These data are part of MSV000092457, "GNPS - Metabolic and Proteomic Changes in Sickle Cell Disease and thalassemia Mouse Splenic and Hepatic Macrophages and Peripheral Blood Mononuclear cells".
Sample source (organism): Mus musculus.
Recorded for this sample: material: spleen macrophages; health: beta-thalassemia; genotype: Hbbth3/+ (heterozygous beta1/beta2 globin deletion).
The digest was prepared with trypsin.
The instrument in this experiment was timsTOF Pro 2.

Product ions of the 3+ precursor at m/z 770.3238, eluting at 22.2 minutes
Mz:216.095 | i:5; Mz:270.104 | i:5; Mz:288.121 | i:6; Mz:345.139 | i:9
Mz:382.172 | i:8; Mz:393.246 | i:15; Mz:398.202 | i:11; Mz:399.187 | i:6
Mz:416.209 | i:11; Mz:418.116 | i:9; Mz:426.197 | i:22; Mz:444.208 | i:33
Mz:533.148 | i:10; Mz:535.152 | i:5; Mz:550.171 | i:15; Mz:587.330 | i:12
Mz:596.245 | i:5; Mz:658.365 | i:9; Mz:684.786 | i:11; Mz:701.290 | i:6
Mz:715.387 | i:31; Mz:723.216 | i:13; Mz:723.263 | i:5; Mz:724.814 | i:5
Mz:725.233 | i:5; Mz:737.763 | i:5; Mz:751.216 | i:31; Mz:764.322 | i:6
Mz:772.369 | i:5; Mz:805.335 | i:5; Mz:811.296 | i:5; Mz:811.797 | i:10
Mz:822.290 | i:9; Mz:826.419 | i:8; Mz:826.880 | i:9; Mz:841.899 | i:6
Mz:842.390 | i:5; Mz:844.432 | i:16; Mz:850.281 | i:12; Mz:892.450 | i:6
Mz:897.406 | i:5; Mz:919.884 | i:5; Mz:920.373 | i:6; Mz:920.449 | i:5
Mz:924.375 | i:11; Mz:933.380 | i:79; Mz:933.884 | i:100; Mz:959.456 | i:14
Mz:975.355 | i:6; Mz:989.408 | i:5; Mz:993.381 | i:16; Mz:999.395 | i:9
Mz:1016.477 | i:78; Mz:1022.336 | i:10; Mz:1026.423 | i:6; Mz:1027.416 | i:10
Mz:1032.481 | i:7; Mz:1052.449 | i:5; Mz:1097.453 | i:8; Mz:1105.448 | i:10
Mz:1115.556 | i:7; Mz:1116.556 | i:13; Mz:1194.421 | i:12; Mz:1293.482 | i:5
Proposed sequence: VGTGEPC(cam)C(cam)DW(diox)VGDEGAGHFVK [good]
PTMs: carbamidomethylation on C7, carbamidomethylation on C8 and dioxidation on W10; Molecular formula: C97H141N27O35S2; Bonds covered: 12 of 20; Protein: 6-phosphogluconate dehydrogenase, decarboxylating (Pgd, Q9DCD0); Protein's organism: Mus musculus; Neutral mass: 2307.950 Da
Fragment annotation:
y16++ isotope	933.88
y16++	933.38
y10	1016.48
b5	444.21
int(PC(cam)C(cam)DW(diox))	751.22
y7	715.39
b5-H2O	426.20
y8	844.43
y3	393.25
y9	959.46
b10	1194.42
y5	587.33
int(PC(cam)C(cam)DW(diox)V)	850.28
y16-H2O++	924.38
int(PC(cam)C(cam)D)	533.15
y20++	1105.45
int(GTGE)	345.14
y6	658.37
y8-H2O	826.42
y11	1115.56
precursor-H2O+++	764.32
y18++	1026.42
int(TGE)	288.12
b7	701.29
b11	1293.48